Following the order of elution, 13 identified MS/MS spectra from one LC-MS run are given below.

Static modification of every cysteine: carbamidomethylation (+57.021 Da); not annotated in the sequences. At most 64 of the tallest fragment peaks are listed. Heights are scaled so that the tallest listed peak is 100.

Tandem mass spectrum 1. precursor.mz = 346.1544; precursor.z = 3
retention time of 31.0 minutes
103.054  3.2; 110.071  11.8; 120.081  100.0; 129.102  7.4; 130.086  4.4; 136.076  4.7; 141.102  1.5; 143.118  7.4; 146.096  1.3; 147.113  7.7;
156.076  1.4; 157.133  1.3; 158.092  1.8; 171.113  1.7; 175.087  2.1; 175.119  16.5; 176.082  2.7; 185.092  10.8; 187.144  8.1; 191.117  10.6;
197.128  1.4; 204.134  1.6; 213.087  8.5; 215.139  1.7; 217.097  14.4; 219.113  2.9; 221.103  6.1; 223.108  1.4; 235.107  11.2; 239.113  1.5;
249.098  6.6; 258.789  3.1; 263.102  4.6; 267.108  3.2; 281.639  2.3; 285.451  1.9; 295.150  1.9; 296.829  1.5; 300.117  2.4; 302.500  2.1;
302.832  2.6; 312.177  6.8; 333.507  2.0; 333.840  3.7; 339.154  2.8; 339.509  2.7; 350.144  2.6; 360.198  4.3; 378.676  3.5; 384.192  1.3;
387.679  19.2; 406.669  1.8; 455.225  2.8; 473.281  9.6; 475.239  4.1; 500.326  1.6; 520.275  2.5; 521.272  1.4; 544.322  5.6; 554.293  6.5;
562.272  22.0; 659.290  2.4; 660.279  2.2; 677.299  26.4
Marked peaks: 110.07 is H immonium | 120.08 is F immonium | 136.08 is Y immonium | 158.09 is y1-NH3 | 175.12 is y1 | 185.09 is int DP-CO | 213.09 is int DP | 235.11 is a2 | 258.79 is y6^3+ | 263.10 is b2 | 281.64 is y4^2+ | 295.15 is y2-NH3 | 300.12 is int PDS | 312.18 is y2 | 339.15 is y5^2+ | 378.68 is y6-H2O^2+ | 387.68 is y6^2+ | 475.24 is y3 | 562.27 is y4 | 659.29 is y5-H2O | 660.28 is y5-NH3 | 677.30 is y5
Leading candidate: FDPDSYHR, 99%
Backbone bonds with an ion: 6 of 7

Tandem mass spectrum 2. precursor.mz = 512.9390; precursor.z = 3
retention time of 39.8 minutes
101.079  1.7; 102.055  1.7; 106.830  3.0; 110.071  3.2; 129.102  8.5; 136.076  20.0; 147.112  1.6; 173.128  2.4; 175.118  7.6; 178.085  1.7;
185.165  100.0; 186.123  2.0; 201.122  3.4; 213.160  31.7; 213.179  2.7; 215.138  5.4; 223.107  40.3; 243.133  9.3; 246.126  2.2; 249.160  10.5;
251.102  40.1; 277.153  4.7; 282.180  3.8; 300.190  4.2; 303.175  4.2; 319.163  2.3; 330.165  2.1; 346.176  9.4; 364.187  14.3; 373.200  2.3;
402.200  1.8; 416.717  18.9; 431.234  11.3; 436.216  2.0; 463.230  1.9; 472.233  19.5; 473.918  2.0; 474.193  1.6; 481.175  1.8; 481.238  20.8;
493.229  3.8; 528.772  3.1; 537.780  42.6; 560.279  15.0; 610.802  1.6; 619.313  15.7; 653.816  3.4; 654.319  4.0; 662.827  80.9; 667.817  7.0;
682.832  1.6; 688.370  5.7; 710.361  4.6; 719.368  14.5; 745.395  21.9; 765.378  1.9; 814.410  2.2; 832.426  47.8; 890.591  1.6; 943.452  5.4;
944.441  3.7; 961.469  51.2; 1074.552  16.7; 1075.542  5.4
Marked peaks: 102.06 is E immonium | 136.08 is Y immonium | 173.13 is int LS-CO | 175.12 is y1 | 185.17 is a2 | 186.12 is int GK | 201.12 is int LS | 213.16 is b2 | 215.14 is int IE-CO | 223.11 is int SY-CO | 243.13 is int IE | 249.16 is int YI-CO | 251.10 is int SY | 277.15 is int YI | 282.18 is b3-H2O | 300.19 is b3 | 303.18 is y3 | 330.17 is int IES | 346.18 is int LSY-H2O | 364.19 is int LSY | 373.20 is y7^2+ | 402.20 is int ESGK | 416.72 is y8^2+ | 431.23 is y4 | 472.23 is y9-H2O^2+ | 481.24 is y9^2+ | 493.23 is int SYIE | 528.77 is y10-H2O^2+ | 537.78 is y10^2+ | 560.28 is y5 | 610.80 is y11-NH3^2+ | 619.31 is y11^2+ | 653.82 is y12-H2O^2+ | 654.32 is y12-NH3^2+ | 662.83 is y12^2+ | 688.37 is y6 | 710.36 is y13-H2O^2+ | 719.37 is y13^2+ | 745.40 is y7 | 814.41 is y8-H2O | 832.43 is y8 | 943.45 is y9-H2O | 944.44 is y9-NH3 | 961.47 is y9 | 1074.55 is y10
Leading candidate: VLSYIESGKEQGAR, 99%
Backbone bonds with an ion: 12 of 13; Source protein: Aldehyde dehydrogenase domain-containing protein (AXG93_3825s1230, A0A176W9A7)

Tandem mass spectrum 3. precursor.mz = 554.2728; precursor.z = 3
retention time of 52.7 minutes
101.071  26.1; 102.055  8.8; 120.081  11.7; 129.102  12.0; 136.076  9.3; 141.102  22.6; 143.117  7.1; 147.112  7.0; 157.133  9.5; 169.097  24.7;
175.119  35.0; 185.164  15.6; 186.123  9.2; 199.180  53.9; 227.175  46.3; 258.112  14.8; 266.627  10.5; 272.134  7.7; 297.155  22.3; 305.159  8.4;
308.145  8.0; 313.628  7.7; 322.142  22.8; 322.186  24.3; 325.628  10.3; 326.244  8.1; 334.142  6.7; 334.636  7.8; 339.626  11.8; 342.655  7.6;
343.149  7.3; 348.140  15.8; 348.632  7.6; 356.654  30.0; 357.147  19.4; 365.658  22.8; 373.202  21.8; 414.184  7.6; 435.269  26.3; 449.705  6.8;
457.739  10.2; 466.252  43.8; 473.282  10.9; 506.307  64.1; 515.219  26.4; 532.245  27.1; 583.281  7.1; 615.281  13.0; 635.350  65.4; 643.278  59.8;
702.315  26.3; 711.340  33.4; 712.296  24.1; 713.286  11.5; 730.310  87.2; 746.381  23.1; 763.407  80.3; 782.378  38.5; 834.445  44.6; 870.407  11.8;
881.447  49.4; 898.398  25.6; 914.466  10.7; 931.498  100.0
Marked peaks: 101.07 is Q immonium | 102.06 is E immonium | 120.08 is F immonium | 141.10 is int PA-CO | 169.10 is int PA | 175.12 is y1 | 258.11 is b4^2+ | 272.13 is b2 | 297.16 is int PAQ | 305.16 is y2-NH3 | 313.63 is b5-NH3^2+ | 322.14 is b5^2+ | 322.19 is y2 | 356.65 is b6-H2O^2+ | 357.15 is b6-NH3^2+ | 365.66 is b6^2+ | 373.20 is y6-H2O^2+ | 414.18 is b7^2+ | 435.27 is y3 | 449.71 is b8^2+ | 457.74 is y8-NH3^2+ | 466.25 is y8^2+ | 506.31 is y4 | 515.22 is b4 | 615.28 is a5 | 635.35 is y5 | 643.28 is b5 | 702.32 is a6 | 712.30 is b6-H2O | 713.29 is b6-NH3 | 730.31 is b6 | 746.38 is y6-NH3 | 763.41 is y6 | 834.45 is y7 | 870.41 is a8 | 898.40 is b8 | 914.47 is y8-NH3 | 931.50 is y8
Leading candidate: DRENQSPAQEALFR, 99%
Backbone bonds with an ion: 11 of 13
Looks chimeric with: LIVAGASAYSR (2+), giving 227.18 is b2 | 326.24 is b3 | 583.28 is y5 | 711.34 is y7 | 782.38 is y8 | 881.45 is y9

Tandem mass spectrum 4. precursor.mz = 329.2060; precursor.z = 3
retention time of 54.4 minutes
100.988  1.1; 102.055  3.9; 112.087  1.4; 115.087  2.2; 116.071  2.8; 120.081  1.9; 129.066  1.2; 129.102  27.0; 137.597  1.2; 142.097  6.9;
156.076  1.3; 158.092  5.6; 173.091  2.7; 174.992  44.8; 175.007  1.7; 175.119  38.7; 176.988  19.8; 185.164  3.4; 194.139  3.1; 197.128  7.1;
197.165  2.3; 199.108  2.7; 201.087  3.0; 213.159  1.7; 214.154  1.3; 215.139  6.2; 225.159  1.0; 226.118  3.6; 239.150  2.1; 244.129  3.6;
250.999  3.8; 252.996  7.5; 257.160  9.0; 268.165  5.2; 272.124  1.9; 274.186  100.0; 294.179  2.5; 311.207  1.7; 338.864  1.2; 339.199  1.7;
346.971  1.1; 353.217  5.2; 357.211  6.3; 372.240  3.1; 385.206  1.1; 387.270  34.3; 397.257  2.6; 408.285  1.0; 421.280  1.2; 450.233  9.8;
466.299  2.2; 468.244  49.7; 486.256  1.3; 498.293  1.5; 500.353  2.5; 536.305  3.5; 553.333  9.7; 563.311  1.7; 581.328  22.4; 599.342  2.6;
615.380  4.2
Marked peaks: 102.06 is a1 | 112.09 is R-NH3 immonium | 137.60 is y2^2+ | 158.09 is y1-NH3 | 175.12 is y1 | 185.16 is int LV-CO | 194.14 is y3^2+ | 213.16 is int LV | 215.14 is a2 | 244.13 is int KD | 257.16 is y2-NH3 | 274.19 is y2 | 353.22 is b3-H2O | 357.21 is int IKD | 372.24 is y6^2+ | 387.27 is y3 | 468.24 is b4-H2O | 486.26 is b4 | 500.35 is y4 | 581.33 is b5-H2O | 599.34 is b5 | 615.38 is y5
Leading candidate: EIKDLLVR, 99%
Backbone bonds with an ion: 6 of 7

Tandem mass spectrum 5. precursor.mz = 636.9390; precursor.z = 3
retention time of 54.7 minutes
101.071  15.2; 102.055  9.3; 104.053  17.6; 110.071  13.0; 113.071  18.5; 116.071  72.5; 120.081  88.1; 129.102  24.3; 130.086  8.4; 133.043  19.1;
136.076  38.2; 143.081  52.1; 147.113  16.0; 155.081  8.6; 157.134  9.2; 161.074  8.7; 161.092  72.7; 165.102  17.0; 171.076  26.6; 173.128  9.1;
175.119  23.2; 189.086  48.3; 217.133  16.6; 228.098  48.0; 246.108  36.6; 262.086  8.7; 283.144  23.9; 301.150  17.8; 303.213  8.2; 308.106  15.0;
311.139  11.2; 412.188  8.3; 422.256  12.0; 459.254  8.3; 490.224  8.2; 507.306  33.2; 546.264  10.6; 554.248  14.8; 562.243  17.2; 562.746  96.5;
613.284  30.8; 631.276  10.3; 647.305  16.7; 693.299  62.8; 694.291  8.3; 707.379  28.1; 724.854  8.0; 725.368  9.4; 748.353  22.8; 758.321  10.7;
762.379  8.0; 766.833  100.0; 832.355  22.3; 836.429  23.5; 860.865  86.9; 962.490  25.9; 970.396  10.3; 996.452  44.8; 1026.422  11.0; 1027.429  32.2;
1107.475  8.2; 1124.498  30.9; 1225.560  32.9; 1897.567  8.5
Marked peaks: 101.07 is Q immonium | 102.06 is E immonium | 104.05 is M immonium | 120.08 is F immonium | 129.10 is y1-H2O | 130.09 is y1-NH3 | 133.04 is C(cam) immonium | 147.11 is y1 | 161.09 is a2 | 171.08 is b2-H2O | 189.09 is b2 | 217.13 is y3-NH3^2+ | 228.10 is b3-H2O | 246.11 is b3 | 262.09 is int CT | 303.21 is y2 | 308.11 is int FC | 490.22 is y8-NH3^2+ | 507.31 is y4 | 554.25 is y9-NH3^2+ | 613.28 is y10^2+ | 693.30 is y11^2+ | 707.38 is y6 | 758.32 is y12-NH3^2+ | 766.83 is y12^2+ | 832.36 is y13^2+ | 836.43 is y7 | 860.87 is y14^2+ | 996.45 is y8 | 1107.48 is y9-NH3 | 1225.56 is y10
Leading candidate: STGMFCTQCEAEGFRK, 99%
Backbone bonds with an ion: 11 of 15; Source protein: Puromycin-sensitive aminopeptidase (MARPO_0042s0035, A0A2R6X1M0)
Looks chimeric with: FYTLTTGANER (2+), giving 175.12 is y1 | 311.14 is b2 | 412.19 is b3 | 546.26 is y5 | 647.31 is y6 | 748.35 is y7 | 962.49 is y9

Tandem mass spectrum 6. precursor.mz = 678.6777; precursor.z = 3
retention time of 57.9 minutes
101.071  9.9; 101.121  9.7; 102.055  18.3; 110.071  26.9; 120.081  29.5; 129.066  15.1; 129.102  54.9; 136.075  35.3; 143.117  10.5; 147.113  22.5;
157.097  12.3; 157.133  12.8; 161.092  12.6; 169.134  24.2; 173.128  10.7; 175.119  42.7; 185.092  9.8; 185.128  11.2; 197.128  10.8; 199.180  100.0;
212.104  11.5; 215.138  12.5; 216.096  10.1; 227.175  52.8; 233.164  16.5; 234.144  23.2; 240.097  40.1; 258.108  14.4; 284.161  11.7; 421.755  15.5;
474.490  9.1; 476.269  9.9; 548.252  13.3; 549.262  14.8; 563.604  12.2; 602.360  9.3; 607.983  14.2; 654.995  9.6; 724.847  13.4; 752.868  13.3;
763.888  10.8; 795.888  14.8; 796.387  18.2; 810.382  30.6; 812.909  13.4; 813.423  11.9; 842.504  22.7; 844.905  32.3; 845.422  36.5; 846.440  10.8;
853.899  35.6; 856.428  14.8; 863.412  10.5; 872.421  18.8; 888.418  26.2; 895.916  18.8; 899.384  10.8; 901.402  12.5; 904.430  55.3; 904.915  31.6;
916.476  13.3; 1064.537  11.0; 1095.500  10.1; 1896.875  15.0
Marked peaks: 102.06 is E immonium | 129.10 is y1-H2O | 147.11 is y1 | 199.18 is a2 | 216.10 is int GTG | 227.18 is b2 | 234.14 is y2 | 421.76 is y7^2+ | 476.27 is y4 | 724.85 is y13^2+ | 810.38 is y15^2+ | 842.50 is y7 | 844.91 is y16-H2O^2+ | 853.90 is y16^2+ | 872.42 is y17-CH4SO^2+ | 895.92 is y17-NH3^2+ | 904.43 is y17^2+
Leading candidate: LLTSGNGTGM(+15.99)EDIRPLESK, 90%
Backbone bonds with an ion: 8 of 18; Source protein: ZF-HD dimerization-type domain-containing protein (AXG93_669s1030, A0A176WCI8)

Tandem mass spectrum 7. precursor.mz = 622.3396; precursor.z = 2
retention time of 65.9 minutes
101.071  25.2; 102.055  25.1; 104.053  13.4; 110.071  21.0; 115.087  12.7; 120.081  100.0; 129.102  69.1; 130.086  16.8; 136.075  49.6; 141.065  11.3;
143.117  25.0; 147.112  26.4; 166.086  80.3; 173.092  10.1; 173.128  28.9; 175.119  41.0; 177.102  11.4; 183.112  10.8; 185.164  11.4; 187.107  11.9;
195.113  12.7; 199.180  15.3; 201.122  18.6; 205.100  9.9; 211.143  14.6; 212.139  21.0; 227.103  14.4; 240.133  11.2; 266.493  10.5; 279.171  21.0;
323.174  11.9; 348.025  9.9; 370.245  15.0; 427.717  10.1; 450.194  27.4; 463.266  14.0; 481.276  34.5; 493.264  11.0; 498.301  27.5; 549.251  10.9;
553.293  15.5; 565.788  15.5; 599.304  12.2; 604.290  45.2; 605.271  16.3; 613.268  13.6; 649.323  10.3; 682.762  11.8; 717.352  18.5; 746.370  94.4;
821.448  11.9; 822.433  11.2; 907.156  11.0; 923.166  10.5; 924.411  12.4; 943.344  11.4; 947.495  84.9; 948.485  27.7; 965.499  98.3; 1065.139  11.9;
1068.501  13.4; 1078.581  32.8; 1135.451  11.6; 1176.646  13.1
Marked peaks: 101.07 is Q immonium | 102.06 is E immonium | 120.08 is F immonium | 166.09 is y1 | 173.13 is int SI-CO | 183.11 is int SI-H2O | 195.11 is int PP | 201.12 is int SI | 227.10 is int PE | 279.17 is y2 | 370.25 is b3 | 481.28 is b4-NH3 | 498.30 is b4 | 649.32 is y6 | 746.37 is y7 | 821.45 is b7 | 947.50 is b9-H2O | 948.49 is b9-NH3 | 965.50 is b9 | 1078.58 is b10
Leading candidate: KLQQPPEGSIF, 99%
Backbone bonds with an ion: 6 of 10; Source protein: UBC core domain-containing protein (MARPO_0077s0013, A0A2R6WLF9)

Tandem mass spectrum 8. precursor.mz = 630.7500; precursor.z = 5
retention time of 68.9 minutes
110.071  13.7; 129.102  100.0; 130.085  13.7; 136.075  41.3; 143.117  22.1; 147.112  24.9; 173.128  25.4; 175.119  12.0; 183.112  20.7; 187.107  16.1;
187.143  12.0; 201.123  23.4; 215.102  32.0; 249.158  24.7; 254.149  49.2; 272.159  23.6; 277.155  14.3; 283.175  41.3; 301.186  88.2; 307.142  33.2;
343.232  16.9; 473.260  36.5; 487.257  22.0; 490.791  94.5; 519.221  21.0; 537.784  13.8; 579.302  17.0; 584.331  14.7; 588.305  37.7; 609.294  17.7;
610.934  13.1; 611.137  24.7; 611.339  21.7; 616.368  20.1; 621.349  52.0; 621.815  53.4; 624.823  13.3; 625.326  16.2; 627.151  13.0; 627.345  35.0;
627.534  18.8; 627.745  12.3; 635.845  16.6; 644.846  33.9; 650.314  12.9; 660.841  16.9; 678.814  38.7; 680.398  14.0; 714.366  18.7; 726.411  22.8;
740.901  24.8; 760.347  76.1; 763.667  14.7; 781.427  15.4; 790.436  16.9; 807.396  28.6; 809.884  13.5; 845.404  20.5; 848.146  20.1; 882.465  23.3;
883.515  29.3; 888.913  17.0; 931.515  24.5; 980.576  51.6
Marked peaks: 110.07 is H immonium | 129.10 is y1-H2O | 130.09 is y1-NH3 | 147.11 is y1 | 187.11 is a2 | 215.10 is b2 | 249.16 is y5-H2O^2+ | 254.15 is int GIT-H2O | 272.16 is int GIT | 283.18 is y3-H2O | 301.19 is y3 | 487.26 is b9^2+ | 490.79 is y10^2+ | 537.78 is b10^2+ | 579.30 is b11-H2O^2+ | 588.31 is b11^2+ | 609.29 is b5 | 610.93 is y29^5+ | 611.14 is y29^5+ iso1 | 611.34 is y29^5+ iso2 | 616.37 is y6 | 621.35 is y18^3+ | 627.15 is parent-H2O^5+ | 627.35 is parent-NH3^5+ | 635.85 is b12-H2O^2+ | 644.85 is b12^2+ | 726.41 is y21^3+ | 740.90 is y14^2+ | 781.43 is y15-H2O^2+ | 790.44 is y15^2+ | 883.52 is y9 | 931.52 is y18^2+ | 980.58 is y10
Leading candidate: VDEHKPPGITTLPGKVDEQKPPGITTLPGK, 90%
Backbone bonds with an ion: 14 of 29; Source protein: Uncharacterized protein (Mp_3g19350, A0AAF6B2I9)

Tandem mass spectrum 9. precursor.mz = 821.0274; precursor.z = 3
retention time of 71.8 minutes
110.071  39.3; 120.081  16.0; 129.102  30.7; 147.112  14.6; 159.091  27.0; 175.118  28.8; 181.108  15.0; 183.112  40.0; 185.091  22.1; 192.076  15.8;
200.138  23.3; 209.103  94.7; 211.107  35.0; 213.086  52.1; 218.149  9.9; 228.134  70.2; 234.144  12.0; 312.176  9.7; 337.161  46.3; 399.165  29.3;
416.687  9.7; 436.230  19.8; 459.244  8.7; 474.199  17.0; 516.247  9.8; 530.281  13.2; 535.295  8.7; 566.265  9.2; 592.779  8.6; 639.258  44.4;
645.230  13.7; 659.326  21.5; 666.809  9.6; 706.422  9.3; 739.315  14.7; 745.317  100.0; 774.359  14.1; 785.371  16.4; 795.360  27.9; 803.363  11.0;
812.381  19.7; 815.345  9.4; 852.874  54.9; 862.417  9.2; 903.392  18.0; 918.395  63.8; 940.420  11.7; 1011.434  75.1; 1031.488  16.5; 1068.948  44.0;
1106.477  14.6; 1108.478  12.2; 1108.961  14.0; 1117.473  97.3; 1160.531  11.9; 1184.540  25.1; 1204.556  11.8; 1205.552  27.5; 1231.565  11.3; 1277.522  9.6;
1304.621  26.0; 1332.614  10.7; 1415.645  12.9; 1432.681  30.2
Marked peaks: 110.07 is H immonium | 120.08 is F immonium | 129.10 is y1-H2O | 147.11 is y1 | 234.14 is y2 | 416.69 is b8^2+ | 459.24 is y4-NH3 | 474.20 is b9^2+ | 566.27 is b6 | 592.78 is y10^2+ | 639.26 is b12^2+ | 815.35 is y14^2+ | 940.42 is y8 | 1184.54 is y10
Leading candidate: HGGNSLHEDSQDPFSFDDIESK, 90%
Backbone bonds with an ion: 7 of 21; Source protein: Wings apart-like protein C-terminal domain-containing protein (AXG93_3426s1050, A0A176VDF1)

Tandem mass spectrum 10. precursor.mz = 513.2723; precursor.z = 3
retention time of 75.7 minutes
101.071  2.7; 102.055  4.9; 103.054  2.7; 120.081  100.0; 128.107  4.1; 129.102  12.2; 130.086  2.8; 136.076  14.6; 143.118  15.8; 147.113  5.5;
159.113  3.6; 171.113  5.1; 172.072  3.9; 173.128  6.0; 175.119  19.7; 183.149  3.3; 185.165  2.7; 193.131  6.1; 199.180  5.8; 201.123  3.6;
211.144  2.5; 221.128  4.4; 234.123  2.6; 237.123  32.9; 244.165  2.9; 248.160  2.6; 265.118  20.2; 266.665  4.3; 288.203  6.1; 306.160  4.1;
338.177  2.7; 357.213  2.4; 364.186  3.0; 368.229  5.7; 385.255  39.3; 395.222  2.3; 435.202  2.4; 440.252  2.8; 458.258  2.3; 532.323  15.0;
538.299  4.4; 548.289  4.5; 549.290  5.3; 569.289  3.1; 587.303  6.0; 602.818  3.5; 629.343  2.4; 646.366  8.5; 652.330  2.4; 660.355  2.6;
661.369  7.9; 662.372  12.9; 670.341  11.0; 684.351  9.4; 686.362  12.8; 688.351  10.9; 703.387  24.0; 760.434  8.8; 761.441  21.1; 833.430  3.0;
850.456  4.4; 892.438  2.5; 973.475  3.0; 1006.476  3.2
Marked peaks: 102.06 is E immonium | 120.08 is F immonium | 172.07 is int GN | 175.12 is y1 | 183.15 is int PL-CO | 193.13 is y3^2+ | 211.14 is int PL | 266.67 is y4^2+ | 288.20 is y2 | 357.21 is b3 | 368.23 is y3-NH3 | 385.26 is y3 | 440.25 is b4-H2O | 458.26 is b4 | 532.32 is y4 | 569.29 is b5-H2O | 587.30 is b5 | 629.34 is y5-NH3 | 646.37 is y5 | 660.36 is a6 | 670.34 is b6-H2O | 686.36 is y6-NH3 | 688.35 is b6 | 703.39 is y6 | 833.43 is y7-NH3 | 850.46 is y7 | 892.44 is b8 | 1006.48 is b9
Leading candidate: KIDTETFGNFPLR, 99%
Backbone bonds with an ion: 10 of 12

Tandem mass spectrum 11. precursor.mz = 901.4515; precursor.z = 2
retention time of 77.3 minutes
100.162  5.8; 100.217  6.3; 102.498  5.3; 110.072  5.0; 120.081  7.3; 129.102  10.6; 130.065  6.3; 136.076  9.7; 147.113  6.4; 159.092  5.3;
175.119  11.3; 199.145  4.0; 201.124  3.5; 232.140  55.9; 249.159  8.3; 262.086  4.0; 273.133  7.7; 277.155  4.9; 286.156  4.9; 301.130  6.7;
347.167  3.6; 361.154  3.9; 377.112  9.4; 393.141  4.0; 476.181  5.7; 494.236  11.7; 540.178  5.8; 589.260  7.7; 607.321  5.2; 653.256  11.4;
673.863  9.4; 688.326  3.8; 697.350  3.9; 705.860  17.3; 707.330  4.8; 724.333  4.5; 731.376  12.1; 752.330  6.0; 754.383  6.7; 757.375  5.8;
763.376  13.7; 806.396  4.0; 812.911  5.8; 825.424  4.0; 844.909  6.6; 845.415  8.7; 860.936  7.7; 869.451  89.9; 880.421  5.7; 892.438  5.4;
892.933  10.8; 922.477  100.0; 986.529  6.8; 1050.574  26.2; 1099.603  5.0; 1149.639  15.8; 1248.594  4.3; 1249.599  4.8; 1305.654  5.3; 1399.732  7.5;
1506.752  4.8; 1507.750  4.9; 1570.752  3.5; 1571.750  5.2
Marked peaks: 120.08 is F immonium | 136.08 is Y immonium | 175.12 is y1 | 232.14 is y2 | 249.16 is a2 | 262.09 is int NM(+15.99) | 277.16 is b2 | 347.17 is y3 | 361.15 is int NM(+15.99)V | 377.11 is int DNM(+15.99) | 393.14 is int YDN | 476.18 is int DNM(+15.99)V | 494.24 is y4 | 540.18 is int YDNM(+15.99) | 589.26 is b5-CH4SO | 607.32 is y5 | 653.26 is b5 | 673.86 is y12-CH4SO^2+ | 688.33 is b6-CH4SO | 697.35 is y12-NH3^2+ | 705.86 is y12^2+ | 724.33 is a6 | 731.38 is y13-CH4SO^2+ | 752.33 is b6 | 754.38 is y6 | 763.38 is y13^2+ | 812.91 is y14-CH4SO^2+ | 825.42 is y7 | 844.91 is y14^2+ | 845.42 is y14^2+ iso1 | 869.45 is parent-CH4SO^2+ | 880.42 is b7 | 892.44 is parent-H2O^2+ | 892.93 is parent-NH3^2+ | 922.48 is y8 | 1050.57 is y9 | 1149.64 is y10 | 1506.75 is b13-CH4SO | 1507.75 is y13-H2O | 1570.75 is b13 | 1571.75 is b13 iso1
Leading candidate: IYDNM(+15.99)VKPAFIFDGR, 99%
Backbone bonds with an ion: 13 of 14

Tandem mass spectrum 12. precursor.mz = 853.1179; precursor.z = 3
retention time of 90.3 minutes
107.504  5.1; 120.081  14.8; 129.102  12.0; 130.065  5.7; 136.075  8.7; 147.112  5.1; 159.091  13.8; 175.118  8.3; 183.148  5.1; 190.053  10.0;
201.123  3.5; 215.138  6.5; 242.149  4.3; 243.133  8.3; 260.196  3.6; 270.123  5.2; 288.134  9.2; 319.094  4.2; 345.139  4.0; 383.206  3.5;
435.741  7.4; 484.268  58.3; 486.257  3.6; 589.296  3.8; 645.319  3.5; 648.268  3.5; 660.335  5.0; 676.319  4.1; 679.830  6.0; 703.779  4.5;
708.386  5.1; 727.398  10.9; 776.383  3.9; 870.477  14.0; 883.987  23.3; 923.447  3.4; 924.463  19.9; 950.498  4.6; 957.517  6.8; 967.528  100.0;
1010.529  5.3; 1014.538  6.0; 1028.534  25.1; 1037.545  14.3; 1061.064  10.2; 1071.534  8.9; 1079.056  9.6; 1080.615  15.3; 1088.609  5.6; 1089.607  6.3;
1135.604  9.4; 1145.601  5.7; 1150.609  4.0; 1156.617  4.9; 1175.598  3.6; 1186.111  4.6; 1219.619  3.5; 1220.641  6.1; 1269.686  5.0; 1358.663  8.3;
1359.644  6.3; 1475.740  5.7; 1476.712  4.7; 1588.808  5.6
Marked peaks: 120.08 is F immonium | 159.09 is W immonium | 175.12 is y1 | 270.12 is b2-H2O | 288.13 is b2 | 383.21 is b3-H2O | 676.32 is y6 | 883.99 is y17^2+ | 957.52 is y18^2+ | 1010.53 is y10-H2O | 1014.54 is y19^2+ | 1028.53 is y10 | 1061.06 is b20-H2O^2+ | 1079.06 is y20^2+ | 1135.60 is y21^2+ | 1156.62 is y11 | 1186.11 is y22^2+
Leading candidate: WTLENFPEATVLKPAALVGTEDR, 90%
Backbone bonds with an ion: 10 of 22; Source protein: NAD-dependent epimerase/dehydratase domain-containing protein (AXG93_392s1180, A0A176WRN6)

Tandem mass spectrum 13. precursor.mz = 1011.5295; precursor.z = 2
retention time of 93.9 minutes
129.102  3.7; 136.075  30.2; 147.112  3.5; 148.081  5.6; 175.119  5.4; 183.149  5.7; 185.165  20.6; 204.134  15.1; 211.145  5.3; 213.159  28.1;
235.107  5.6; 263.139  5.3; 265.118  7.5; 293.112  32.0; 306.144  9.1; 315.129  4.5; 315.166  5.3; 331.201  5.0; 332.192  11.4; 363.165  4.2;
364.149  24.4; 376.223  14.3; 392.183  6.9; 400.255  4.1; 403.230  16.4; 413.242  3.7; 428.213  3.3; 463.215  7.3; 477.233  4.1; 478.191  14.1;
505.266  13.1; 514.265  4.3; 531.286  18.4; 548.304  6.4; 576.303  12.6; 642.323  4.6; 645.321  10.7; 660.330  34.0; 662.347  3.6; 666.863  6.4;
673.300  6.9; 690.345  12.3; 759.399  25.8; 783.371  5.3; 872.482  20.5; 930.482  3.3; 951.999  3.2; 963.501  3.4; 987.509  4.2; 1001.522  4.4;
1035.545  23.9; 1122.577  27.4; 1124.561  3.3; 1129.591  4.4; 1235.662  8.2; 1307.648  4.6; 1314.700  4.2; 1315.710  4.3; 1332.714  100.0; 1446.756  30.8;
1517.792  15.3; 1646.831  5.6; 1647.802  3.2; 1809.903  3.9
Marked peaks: 129.10 is y1-H2O | 136.08 is Y immonium | 147.11 is y1 | 183.15 is int PL-CO | 185.17 is a2 | 204.13 is y2 | 211.15 is int PL | 213.16 is b2 | 263.14 is int VY | 265.12 is int YE-CO | 293.11 is int YE | 315.13 is int EAN | 315.17 is y3-NH3 | 332.19 is y3 | 364.15 is int YEA | 376.22 is b3 | 392.18 is int VYE | 403.23 is y4 | 428.21 is int VEQA | 463.22 is int VYEA | 478.19 is int YEAN | 505.27 is b4 | 514.27 is y5-NH3 | 531.29 is y5 | 548.30 is a5 | 576.30 is b5 | 642.32 is y6-H2O | 660.33 is y6 | 662.35 is a6 | 666.86 is y12^2+ | 690.35 is b6 | 759.40 is y7 | 872.48 is y8 | 987.51 is b9 | 1035.55 is y9 | 1122.58 is y10 | 1235.66 is y11 | 1314.70 is y12-H2O | 1315.71 is y12-H2O iso1 | 1332.71 is y12 | 1446.76 is y13 | 1517.79 is y14 | 1646.83 is y15 | 1809.90 is y16
Leading candidate: LVYEANPLSYLVEQAQGK, 99%
Backbone bonds with an ion: 16 of 17; Source protein: fructose-bisphosphatase (AXG93_3882s1000, A0A176W1H0)

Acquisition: Derived from Marchantia polymorpha. Sample details: run type: fraction series; material: thallus with rhizoids; pooled conditions: Tak-1, Tak-2, Mpfer-1, Mpmri-1; extract: strong cation exchange fractionation; fraction: SCX fraction 8. The protein sample was treated with trypsin for digestion. Setup: Q Exactive Plus, HCD.